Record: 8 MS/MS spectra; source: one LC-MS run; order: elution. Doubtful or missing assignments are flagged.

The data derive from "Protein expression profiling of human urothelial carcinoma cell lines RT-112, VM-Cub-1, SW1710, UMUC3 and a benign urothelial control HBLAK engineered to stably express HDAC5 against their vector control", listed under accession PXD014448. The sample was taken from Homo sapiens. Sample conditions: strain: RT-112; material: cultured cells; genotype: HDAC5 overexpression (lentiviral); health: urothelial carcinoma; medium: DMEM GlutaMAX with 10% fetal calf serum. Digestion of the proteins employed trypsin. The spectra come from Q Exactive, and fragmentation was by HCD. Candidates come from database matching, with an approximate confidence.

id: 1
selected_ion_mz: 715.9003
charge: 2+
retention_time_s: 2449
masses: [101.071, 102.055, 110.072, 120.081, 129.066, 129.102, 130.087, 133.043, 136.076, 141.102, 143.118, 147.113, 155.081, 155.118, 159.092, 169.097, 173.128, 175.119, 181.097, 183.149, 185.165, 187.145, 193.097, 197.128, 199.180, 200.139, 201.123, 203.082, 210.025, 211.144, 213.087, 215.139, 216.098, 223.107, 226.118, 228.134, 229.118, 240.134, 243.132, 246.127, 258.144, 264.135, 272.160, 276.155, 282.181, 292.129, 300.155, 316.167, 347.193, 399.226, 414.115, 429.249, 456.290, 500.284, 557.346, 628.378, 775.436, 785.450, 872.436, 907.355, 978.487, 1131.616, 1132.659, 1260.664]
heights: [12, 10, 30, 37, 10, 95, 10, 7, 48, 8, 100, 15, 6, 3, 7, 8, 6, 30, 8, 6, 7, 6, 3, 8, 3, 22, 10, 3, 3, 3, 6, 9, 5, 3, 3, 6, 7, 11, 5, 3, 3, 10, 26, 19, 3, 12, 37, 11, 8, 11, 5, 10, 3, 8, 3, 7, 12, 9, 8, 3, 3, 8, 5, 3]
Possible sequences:
1. [+57.0215]-IEVEKPFAIAKE | 0.60
2. none of these | 0.40
Assignments: 276.155 -> y2, 347.193 -> y3, 775.436 -> y7, 300.155 -> b2, 399.226 -> b3, 258.144 -> y2-H2O, 143.118 -> a1, 272.160 -> a2, 316.167 -> internal-PFA, 429.249 -> internal-PFAI, 500.284 -> internal-PFAIA, 628.378 -> internal-PFAIAK, 102.055 -> immonium E, 120.081 -> immonium F

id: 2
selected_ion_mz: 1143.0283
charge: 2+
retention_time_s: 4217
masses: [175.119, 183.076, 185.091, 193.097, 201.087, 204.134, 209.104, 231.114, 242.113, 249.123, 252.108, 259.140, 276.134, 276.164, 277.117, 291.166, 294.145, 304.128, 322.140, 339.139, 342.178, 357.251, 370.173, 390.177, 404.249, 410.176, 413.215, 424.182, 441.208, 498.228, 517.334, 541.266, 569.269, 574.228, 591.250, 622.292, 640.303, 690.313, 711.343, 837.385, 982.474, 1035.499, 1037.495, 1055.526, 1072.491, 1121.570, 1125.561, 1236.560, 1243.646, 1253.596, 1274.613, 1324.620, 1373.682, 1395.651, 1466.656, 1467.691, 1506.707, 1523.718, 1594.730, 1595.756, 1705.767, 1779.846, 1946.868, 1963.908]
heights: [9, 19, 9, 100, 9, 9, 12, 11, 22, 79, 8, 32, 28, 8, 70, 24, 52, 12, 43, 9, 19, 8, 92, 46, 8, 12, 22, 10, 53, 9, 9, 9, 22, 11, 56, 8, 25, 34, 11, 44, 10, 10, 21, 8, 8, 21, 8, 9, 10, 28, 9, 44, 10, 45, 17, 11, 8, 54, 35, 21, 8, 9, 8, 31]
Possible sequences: unknown

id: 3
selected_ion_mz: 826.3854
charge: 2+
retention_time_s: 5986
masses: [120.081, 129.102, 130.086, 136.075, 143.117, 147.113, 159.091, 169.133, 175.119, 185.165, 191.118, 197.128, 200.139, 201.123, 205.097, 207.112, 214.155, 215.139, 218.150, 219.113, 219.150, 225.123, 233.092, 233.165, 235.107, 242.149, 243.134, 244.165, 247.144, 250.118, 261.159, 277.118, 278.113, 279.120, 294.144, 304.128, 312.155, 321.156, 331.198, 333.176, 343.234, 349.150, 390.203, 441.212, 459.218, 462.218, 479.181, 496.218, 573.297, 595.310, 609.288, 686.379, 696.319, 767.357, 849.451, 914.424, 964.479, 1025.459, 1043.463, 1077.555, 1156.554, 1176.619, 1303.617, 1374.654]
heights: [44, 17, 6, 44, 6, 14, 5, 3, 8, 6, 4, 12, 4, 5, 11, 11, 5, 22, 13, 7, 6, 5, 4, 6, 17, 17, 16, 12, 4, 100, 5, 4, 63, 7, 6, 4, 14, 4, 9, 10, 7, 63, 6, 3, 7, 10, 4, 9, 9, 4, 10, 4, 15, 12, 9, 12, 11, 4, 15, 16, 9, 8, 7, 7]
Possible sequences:
1. [+57.0215]-GYAFIEFASFEDAK | 0.70
2. none of these | 0.30
Assignments: 147.113 -> y1, 218.150 -> y2, 333.176 -> y3, 462.218 -> y4, 609.288 -> y5, 696.319 -> y6, 767.357 -> y7, 914.424 -> y8, 1156.554 -> y10, 1303.617 -> y11, 1374.654 -> y12, 278.113 -> b2, 349.150 -> b3, 496.218 -> b4, 129.102 -> y1-H2O, 130.086 -> y1-NH3, 200.139 -> y2-H2O, 201.123 -> y2-NH3, 250.118 -> a2, 321.156 -> a3, 191.118 -> internal-AF-CO, 207.112 -> internal-YA-CO, 215.139 -> internal-IE-CO, 219.113 -> internal-AF, 225.123 -> internal-IE-H2O, 233.165 -> internal-FI-CO, 235.107 -> internal-YA, 243.134 -> internal-IE, 261.159 -> internal-FI, 277.118 -> internal-EF, 390.203 -> internal-FIE, 120.081 -> immonium F, 136.075 -> immonium Y

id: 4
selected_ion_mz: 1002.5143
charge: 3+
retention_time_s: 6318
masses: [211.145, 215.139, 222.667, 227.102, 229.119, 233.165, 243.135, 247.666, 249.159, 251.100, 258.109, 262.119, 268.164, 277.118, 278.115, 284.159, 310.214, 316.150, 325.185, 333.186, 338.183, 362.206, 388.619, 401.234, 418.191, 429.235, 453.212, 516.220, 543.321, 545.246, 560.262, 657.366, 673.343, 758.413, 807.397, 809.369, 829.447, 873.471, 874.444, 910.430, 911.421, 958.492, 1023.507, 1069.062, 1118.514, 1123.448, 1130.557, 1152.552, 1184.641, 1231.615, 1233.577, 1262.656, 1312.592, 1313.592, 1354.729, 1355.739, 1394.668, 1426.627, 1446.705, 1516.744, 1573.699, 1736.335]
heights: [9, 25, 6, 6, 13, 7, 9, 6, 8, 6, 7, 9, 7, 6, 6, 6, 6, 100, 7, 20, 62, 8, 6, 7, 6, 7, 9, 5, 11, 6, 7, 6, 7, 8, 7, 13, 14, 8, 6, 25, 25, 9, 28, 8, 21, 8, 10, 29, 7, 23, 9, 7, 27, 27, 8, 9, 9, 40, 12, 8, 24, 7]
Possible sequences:
1. TLFFKGPINYSLAGTYIC[+57.0215]EATNPIGTR isolated at M+1 | 0.85
2. none of these | 0.15
Modifications: carbamidomethylation on C18
Intensity explained: 18%
Bonds covered: 11 of 26
Residues the ladder does not order: T1-L2, F4-T15, P23-I24, G25-R27
Assignments: 333.186 -> y3, 543.321 -> y5, 657.366 -> y6, 758.413 -> y7, 829.447 -> y8, 958.492 -> y9, 1118.514 -> y10, 1231.615 -> y11, 1394.668 -> y12, 215.139 -> b2, 362.206 -> b3

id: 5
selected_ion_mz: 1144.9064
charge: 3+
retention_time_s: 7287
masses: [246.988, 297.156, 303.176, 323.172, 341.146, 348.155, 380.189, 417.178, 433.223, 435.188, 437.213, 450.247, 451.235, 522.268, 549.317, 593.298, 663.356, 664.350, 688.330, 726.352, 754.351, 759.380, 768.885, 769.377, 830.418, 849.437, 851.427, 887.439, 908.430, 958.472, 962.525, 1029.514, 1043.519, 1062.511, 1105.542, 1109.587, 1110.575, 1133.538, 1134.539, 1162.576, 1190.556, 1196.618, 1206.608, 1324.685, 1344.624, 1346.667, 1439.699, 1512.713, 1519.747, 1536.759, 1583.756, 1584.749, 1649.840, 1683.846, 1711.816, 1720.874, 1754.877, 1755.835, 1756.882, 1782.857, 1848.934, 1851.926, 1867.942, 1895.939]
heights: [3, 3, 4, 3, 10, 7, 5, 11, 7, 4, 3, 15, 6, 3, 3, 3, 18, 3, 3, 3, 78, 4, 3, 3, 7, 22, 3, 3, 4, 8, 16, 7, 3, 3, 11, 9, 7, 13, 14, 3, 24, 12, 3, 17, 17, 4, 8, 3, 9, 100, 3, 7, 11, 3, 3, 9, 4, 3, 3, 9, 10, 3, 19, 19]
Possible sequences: not identified

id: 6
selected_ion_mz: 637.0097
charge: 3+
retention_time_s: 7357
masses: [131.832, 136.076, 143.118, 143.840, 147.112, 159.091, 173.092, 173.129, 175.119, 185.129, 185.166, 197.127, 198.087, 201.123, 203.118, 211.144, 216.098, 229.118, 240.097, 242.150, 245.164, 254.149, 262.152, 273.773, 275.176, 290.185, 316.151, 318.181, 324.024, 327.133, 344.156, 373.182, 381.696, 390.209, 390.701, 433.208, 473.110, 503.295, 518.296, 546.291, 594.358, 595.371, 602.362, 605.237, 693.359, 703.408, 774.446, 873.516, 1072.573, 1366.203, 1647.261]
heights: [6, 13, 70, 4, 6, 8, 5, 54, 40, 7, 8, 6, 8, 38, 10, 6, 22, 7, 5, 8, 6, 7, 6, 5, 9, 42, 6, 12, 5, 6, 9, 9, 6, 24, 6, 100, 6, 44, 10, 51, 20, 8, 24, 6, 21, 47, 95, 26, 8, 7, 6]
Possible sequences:
1. [+57.0215]-LFDIFSQQVATVIQSR | 0.75
2. none of these | 0.25
Assignments: 175.119 -> y1, 262.152 -> y2, 390.209 -> y3, 503.295 -> y4, 602.362 -> y5, 703.408 -> y6, 774.446 -> y7, 873.516 -> y8, 318.181 -> b2, 433.208 -> b3, 546.291 -> b4, 693.359 -> b5, 373.182 -> y3-NH3, 143.118 -> a1, 290.185 -> a2, 518.296 -> a4, 173.092 -> internal-AT, 173.129 -> internal-TV-CO, 198.087 -> internal-SQ-H2O, 201.123 -> internal-TV, 216.098 -> internal-SQ, 229.118 -> internal-DI, 242.150 -> internal-IQ, 344.156 -> internal-SQQ

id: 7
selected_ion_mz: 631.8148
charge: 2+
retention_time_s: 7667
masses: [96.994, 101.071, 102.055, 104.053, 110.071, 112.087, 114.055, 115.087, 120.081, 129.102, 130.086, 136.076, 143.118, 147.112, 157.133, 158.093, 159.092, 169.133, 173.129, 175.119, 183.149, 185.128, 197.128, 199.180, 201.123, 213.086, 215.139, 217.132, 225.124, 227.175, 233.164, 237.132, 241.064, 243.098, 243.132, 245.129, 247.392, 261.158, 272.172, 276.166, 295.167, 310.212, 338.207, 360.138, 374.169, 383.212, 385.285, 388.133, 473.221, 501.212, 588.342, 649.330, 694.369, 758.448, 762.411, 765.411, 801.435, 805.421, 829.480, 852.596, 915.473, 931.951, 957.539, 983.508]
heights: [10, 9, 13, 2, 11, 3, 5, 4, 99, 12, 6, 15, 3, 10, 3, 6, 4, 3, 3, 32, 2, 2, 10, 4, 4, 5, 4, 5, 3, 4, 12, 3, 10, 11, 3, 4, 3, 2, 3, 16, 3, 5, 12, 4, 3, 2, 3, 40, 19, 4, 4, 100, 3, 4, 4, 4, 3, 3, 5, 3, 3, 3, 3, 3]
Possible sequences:
1. C[+39.9949]PFLIPFETR | 0.55
2. none of these | 0.45
Assignments: 175.119 -> y1, 276.166 -> y2, 649.330 -> y5, 762.411 -> y6, 241.064 -> b2, 388.133 -> b3, 501.212 -> b4, 158.093 -> y1-NH3, 360.138 -> a3, 473.221 -> a4, 199.180 -> internal-LI-CO, 217.132 -> internal-PF-CO, 227.175 -> internal-LI, 233.164 -> internal-FL-CO, 245.129 -> internal-PF, 261.158 -> internal-FL, 374.169 -> internal-PFE, 102.055 -> immonium E, 112.087 -> immonium R-NH3, 120.081 -> immonium F

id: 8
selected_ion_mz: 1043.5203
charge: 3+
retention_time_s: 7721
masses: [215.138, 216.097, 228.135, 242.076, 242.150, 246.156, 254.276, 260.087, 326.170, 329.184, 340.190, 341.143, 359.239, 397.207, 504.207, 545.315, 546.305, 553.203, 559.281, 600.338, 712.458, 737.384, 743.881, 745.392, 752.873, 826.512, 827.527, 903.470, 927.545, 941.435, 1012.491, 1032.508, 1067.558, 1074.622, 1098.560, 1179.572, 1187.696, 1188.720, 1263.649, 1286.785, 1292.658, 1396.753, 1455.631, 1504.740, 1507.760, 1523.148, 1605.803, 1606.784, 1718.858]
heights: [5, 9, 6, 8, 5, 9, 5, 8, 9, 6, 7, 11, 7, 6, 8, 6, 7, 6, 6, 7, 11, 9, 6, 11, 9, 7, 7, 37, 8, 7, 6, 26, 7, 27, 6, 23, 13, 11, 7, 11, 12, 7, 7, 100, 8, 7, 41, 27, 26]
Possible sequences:
1. SAYC[+57.0215]AASVASLTNIITPDLFEGTAEWIAR isolated at M+1 | 0.90
Modifications: carbamidomethylation on C4
Intensity explained: 60%
Bonds covered: 12 of 28
Residues the ladder does not order: S1-A5, A6-I14, P17-D18, G22-T23, A24-E25, A28-R29
Assignments: 246.156 -> y2, 359.239 -> y3, 545.315 -> y4, 745.392 -> y6, 903.470 -> y8, 1032.508 -> y9, 1179.572 -> y10, 1292.658 -> y11, 1504.740 -> y13, 752.873 -> y13++, 1605.803 -> y14, 1718.858 -> y15, 553.203 -> b5, 743.881 -> y13-H2O++, 1606.784 -> b16-NH3, 215.138 -> internal-LT, 216.097 -> internal-TN, 228.135 -> internal-NI, 326.170 -> internal-PDL